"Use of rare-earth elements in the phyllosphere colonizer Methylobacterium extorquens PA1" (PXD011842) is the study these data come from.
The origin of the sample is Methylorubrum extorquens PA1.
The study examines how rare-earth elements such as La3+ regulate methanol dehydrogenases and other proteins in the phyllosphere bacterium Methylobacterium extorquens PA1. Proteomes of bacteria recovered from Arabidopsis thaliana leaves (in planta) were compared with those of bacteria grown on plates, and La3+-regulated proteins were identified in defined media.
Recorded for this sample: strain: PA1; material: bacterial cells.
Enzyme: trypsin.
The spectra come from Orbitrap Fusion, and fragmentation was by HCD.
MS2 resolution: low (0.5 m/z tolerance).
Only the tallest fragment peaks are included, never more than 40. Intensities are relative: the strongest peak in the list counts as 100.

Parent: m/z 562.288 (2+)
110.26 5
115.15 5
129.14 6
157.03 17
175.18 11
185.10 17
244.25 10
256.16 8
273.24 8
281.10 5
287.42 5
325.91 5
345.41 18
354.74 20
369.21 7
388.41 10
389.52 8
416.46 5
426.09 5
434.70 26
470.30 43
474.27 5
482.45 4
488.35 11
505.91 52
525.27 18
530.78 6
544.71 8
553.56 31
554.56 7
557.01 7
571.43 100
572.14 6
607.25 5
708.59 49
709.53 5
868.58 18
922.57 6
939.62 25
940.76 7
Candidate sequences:
* LAAC(+57.02)HPEGLR: 0.99
Mods: carbamidomethylation on C4; Molecular formula: C47H78N16O14S; Matched intensity: 76%; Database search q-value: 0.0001; Measured neutral mass: 1122.561 Da; Order taken from the database: G8-L9
Marked peaks: {"y1": 175.18, "y3": 345.41, "y4": 474.27, "y5": 571.43, "y6": 708.59, "y6²⁺": 354.74, "y7": 868.58, "y7²⁺": 434.70, "y8": 939.62, "y8²⁺": 470.30, "y9²⁺": 505.91, "b2": 185.10, "b3": 256.16, "b4": 416.46, "b6²⁺": 325.91, "y8-NH3": 922.57, "a4": 388.41, "p-H2O²⁺": 553.56, "imm. H": 110.26, "y6 isotope": 709.53, "y8 isotope": 940.76}